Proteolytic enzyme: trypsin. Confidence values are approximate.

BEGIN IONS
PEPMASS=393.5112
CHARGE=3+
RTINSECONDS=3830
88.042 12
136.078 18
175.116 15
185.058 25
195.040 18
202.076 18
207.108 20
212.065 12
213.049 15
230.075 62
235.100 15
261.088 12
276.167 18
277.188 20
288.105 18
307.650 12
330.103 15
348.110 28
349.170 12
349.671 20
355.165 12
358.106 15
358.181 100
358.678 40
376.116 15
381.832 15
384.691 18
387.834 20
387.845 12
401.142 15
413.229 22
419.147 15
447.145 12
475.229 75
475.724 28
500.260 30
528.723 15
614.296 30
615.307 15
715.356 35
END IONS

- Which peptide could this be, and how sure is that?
  DNYATNSHTR, 99%

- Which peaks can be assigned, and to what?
  88.042 (a1) | 136.078 (immonium Y) | 175.116 (y1) | 202.076 (a2) | 212.065 (b2-H2O) | 213.049 (b2-NH3) | 230.075 (b2) | 276.167 (y2) | 307.650 (y5^2+) | 349.170 (y6-H2O^2+) | 349.671 (y6-NH3^2+) | 355.165 (y9^3+) | 358.181 (y6^2+) | 358.678 (y6^2+ iso1) | 376.116 (b3-NH3) | 384.691 (y7-H2O^2+) | 387.834 (p-NH3^3+) | 413.229 (y3) | 447.145 (b4-NH3) | 475.229 (y8^2+) | 475.724 (y8^2+ iso1) | 500.260 (y4) | 614.296 (y5) | 615.307 (y5 iso1) | 715.356 (y6)